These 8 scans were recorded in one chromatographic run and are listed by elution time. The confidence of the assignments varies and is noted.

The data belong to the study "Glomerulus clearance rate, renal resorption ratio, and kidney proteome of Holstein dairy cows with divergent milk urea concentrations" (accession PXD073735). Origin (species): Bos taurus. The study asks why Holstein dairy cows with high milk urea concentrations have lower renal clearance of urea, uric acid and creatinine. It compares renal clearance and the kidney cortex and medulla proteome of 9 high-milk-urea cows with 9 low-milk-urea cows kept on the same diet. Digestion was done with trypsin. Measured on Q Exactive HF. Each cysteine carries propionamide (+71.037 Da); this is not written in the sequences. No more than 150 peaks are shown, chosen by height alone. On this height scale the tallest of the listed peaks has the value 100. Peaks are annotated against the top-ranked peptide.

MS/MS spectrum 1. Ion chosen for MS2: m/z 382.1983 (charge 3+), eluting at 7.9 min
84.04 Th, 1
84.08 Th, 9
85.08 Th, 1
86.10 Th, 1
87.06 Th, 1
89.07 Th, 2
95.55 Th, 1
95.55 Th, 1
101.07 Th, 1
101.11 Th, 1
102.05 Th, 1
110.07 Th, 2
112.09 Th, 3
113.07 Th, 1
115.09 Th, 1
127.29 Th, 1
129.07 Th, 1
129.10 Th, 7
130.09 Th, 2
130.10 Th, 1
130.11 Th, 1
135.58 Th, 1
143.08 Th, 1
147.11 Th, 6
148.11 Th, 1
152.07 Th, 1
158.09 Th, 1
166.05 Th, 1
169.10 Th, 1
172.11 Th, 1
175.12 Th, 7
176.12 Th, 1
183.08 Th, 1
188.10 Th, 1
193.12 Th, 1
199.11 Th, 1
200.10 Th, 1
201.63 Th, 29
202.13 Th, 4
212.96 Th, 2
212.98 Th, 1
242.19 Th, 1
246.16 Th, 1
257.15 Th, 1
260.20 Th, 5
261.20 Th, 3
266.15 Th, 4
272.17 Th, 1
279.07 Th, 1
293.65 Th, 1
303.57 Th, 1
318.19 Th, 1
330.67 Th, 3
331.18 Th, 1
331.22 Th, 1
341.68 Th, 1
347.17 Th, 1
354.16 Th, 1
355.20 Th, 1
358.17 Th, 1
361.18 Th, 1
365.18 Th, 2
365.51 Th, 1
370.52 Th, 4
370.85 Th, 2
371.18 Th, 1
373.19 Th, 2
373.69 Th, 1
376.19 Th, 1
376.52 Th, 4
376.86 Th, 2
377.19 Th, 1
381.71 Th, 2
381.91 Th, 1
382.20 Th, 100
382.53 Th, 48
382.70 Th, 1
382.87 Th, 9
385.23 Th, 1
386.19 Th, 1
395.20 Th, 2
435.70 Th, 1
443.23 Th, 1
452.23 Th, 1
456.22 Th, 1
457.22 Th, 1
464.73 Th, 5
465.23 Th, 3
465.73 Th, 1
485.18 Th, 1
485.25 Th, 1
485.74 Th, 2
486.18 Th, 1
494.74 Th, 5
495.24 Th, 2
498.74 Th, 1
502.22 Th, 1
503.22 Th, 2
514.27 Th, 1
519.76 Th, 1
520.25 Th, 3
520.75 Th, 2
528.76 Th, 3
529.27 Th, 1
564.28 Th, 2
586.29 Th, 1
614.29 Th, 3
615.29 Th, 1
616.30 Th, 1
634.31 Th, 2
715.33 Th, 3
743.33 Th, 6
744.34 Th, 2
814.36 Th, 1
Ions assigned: 175.12 y1, 331.22 y2, 201.63 y3^2, 266.15 y4^2, 330.67 y5^2, 395.20 y6^2, 200.10 b2, 485.25 b4, 614.29 b5, 743.33 b6, 814.36 b7, 485.74 b8^2, 158.09 y1-17, 385.23 y3-17, 193.12 y3-17^2, 514.27 y4-17, 257.15 y4-18^2, 386.19 y6-18^2, 464.73 y7-17^2, 528.76 y8-17^2, 183.08 b2-17, 172.11 a2, 586.29 a5, 715.33 a6, 376.19 prec-18^3, 376.52 prec-17^3, 382.20 prec^3, 84.04 E-18 immonium, 101.07 Q immonium, 102.05 E immonium, 112.09 R-17 immonium, 176.12 y1 isotope, 202.13 y3^2 isotope, 331.18 y5^2 isotope, 376.86 prec-17^3 isotope, 377.19 prec-17^3 2nd isotope, 382.53 prec^3 isotope, 382.87 prec^3 2nd isotope, 529.27 y8-17^2 isotope, 615.29 b5 isotope, 744.34 b6 isotope
Sequence: AQREEEARR (prob. 0.99)
Modifications: none; Monoisotopic mass: 1143.5745 Da; Order not fixed by the main ion series: A1-Q2

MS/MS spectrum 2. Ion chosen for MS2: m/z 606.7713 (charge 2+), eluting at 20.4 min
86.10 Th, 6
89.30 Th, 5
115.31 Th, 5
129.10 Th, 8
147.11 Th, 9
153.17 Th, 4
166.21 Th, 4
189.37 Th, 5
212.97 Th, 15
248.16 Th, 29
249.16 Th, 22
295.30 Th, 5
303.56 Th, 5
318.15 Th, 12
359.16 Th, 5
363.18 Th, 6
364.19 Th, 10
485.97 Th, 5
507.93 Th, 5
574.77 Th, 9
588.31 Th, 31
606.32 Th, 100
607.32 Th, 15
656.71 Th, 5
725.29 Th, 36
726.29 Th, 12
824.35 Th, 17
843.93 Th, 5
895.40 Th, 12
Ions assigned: 725.29 y6, 824.35 y7, 895.40 y8, 318.15 b3, 574.77 prec-64^2, 86.10 L/I immonium, 726.29 y6 isotope
Sequence: LGM[Oxidation]AVSSDSCR (prob. 0.90)
Modifications: oxidation on M3; Monoisotopic mass: 1211.5275 Da; Order not fixed by the main ion series: L1-M3, S6-R11

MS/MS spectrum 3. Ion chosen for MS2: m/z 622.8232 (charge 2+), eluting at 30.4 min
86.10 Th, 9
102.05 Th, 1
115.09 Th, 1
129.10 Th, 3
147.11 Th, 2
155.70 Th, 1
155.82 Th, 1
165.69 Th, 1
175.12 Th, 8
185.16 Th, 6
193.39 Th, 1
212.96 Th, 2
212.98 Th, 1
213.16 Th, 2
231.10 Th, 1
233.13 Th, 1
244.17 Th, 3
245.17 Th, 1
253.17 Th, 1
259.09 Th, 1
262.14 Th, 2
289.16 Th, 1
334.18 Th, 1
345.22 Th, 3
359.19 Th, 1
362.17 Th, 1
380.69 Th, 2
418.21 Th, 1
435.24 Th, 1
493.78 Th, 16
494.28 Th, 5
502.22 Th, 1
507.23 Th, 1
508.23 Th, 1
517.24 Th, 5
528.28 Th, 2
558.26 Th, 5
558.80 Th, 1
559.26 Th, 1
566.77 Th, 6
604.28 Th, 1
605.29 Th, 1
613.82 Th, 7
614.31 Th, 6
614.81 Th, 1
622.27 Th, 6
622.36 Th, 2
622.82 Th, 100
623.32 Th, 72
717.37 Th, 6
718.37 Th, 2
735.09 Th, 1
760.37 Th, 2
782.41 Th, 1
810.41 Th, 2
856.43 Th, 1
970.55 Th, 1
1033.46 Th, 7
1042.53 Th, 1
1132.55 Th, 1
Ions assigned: 175.12 y1, 435.24 y3, 717.37 y6, 359.19 y6^2, 493.78 y8^2, 259.09 b2, 528.28 b4, 810.41 b7, 418.21 y3-17, 102.05 a1, 231.10 a2, 613.82 prec-18^2, 622.82 prec^2, 86.10 L/I immonium, 494.28 y8^2 isotope, 614.31 prec-18^2 isotope, 623.32 prec^2 isotope, 718.37 y6 isotope
Sequence: EELRPNAPYR (prob. 0.90)
Modifications: none; Monoisotopic mass: 1243.6309 Da; Order not fixed by the main ion series: L3-R4, P5-A7, P8-Y9

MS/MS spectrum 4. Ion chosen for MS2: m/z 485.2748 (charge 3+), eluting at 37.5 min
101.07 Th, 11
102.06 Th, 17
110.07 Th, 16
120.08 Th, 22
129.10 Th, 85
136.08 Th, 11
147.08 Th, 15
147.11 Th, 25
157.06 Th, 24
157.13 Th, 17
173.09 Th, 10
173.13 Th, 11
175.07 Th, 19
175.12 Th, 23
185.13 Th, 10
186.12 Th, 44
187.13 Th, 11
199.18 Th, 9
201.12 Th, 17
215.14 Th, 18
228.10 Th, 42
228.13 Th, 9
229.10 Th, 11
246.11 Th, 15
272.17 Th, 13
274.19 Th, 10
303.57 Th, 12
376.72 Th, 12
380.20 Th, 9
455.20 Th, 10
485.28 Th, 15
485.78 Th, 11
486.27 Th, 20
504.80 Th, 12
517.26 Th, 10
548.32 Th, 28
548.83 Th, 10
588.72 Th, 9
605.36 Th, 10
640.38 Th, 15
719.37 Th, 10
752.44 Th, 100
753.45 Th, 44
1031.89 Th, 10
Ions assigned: 175.12 y1, 272.17 y2, 186.12 y3^2, 752.44 y7, 376.72 y7^2, 504.80 y10^2, 548.32 y11^2, 640.38 y13^2, 175.07 b2, 246.11 b3, 517.26 b6, 157.06 b2-18, 228.10 b3-18, 147.08 a2, 485.28 prec^3, 157.13 int(AL-28), 173.13 int(LS-28), 185.13 int(AL), 201.12 int(LS), 229.10 b3-18 isotope, 548.83 y11^2 isotope, 753.45 y7 isotope
Sequence: SSALSAGKPAVNVPR (prob. 0.99)
Modifications: none; Monoisotopic mass: 1452.8049 Da; Order not fixed by the main ion series: G7-K8, P9-N12

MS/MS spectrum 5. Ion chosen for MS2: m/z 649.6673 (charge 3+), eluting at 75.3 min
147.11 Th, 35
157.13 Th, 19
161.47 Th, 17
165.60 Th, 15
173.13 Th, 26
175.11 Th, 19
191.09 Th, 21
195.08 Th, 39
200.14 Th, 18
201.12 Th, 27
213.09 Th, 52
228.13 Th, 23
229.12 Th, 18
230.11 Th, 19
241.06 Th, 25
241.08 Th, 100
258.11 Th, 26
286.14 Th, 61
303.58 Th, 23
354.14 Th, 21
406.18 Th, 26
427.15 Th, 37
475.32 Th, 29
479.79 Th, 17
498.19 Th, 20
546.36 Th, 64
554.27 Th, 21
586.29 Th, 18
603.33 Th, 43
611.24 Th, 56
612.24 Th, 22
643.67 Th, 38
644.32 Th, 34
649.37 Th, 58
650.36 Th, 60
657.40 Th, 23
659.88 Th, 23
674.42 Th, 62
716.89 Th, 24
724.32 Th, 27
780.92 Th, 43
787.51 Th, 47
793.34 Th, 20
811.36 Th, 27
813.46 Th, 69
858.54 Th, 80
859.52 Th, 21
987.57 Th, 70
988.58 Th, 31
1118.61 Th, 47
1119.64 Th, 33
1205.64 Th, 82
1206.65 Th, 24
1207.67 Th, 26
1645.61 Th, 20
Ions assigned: 147.11 y1, 475.32 y4, 546.36 y5, 674.42 y6, 787.51 y7, 858.54 y8, 987.57 y9, 1118.61 y10, 1205.64 y11, 603.33 y11^2, 659.88 y12^2, 716.89 y13^2, 780.92 y15^2, 258.11 b2, 657.40 y6-17, 241.08 b2-17, 427.15 b4-17, 498.19 b5-17, 611.24 b6-18, 724.32 b7-18, 811.36 b8-18, 230.11 a2, 643.67 prec-18^3, 173.13 int(LS-28), 200.14 int(NL-28), 201.12 int(LS), 228.13 int(NL), 612.24 b6-18 isotope, 1206.65 y11 isotope
Sequence: QEEGANLSMEALQASLKK (prob. 0.99)
Modifications: none; Monoisotopic mass: 1945.9779 Da; Order not fixed by the main ion series: Q1-E2, G4-A5, S15-K17

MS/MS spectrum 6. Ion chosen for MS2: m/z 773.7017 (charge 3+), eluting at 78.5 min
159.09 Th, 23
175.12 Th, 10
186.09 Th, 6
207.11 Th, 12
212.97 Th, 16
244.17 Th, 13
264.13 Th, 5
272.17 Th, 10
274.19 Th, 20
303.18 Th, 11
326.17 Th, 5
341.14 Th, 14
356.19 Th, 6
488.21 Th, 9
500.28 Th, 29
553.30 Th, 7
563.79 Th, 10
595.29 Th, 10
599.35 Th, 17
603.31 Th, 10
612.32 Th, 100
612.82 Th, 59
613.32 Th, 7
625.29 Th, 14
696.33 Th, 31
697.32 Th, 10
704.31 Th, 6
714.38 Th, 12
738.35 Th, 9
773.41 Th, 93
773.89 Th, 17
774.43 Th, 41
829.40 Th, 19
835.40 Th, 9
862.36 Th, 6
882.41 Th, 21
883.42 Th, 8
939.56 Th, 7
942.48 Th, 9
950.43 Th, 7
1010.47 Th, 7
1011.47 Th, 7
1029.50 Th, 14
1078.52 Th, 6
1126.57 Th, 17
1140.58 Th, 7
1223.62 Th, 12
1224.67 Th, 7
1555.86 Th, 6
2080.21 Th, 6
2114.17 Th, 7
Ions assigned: 175.12 y1, 274.19 y2, 500.28 y4, 599.35 y5, 714.38 y6, 829.40 y7, 942.48 y8, 1126.57 y10, 563.79 y10^2, 1223.62 y11, 612.32 y11^2, 603.31 y11-18^2, 704.31 b6-18, 207.11 a2, 326.17 int(VPE), 341.14 int(PDQ), 488.21 int(FPDQ), 625.29 int(PPSLDD), 612.82 y11^2 isotope, 613.32 y11^2 2nd isotope
Sequence: SFPDQFSTGEPPSLDDVPEVR (prob. 0.90)
Modifications: none; Monoisotopic mass: 2318.0703 Da; Order not fixed by the main ion series: S1-E10, P12-S13, P18-E19

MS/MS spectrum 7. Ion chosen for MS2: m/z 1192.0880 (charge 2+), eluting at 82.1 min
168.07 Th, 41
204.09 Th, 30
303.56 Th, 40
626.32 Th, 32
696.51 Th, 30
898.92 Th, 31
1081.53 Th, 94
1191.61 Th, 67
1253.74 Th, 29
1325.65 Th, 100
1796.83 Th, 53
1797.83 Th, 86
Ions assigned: 1081.53 y10, 1325.65 y12, 1796.83 y17, 898.92 y17^2, 1797.83 y17 isotope
Sequence: IVTVSSPAGDMPFPCLAAYGTSK (prob. 0.60)

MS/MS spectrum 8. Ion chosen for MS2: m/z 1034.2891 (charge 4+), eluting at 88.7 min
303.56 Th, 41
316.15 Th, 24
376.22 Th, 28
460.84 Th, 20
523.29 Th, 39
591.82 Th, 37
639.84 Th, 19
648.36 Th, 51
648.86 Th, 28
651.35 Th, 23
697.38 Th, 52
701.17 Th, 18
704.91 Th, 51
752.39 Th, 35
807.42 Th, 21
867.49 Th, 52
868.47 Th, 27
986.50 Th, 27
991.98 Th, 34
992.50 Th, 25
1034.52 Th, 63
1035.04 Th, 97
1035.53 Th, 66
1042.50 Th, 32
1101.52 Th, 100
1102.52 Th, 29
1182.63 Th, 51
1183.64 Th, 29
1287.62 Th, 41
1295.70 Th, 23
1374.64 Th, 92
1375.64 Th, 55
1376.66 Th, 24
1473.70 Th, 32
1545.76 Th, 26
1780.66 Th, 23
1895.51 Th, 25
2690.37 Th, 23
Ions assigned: 376.22 y3, 523.29 y4, 651.35 y5, 752.39 y6, 986.50 y8, 1101.52 y9, 1287.62 y11, 1374.64 y12, 1473.70 y13, 991.98 y19^2, 1042.50 y20^2, 697.38 b7, 867.49 b9, 1182.63 b12, 1295.70 b13, 316.15 int(SVE), 1183.64 b12 isotope, 1375.64 y12 isotope, 1376.66 y12 2nd isotope
Sequence: TPSVAQIGISVELLDSLAQQTPVGNAAVSSVDSFTQFTQK (prob. 0.90)
Modifications: none; Monoisotopic mass: 4133.1168 Da; Order not fixed by the main ion series: T1-I7, G8-I9, S10-E12, L14-Q20, P22-A27, S30-V31, S33-F34, T38-K40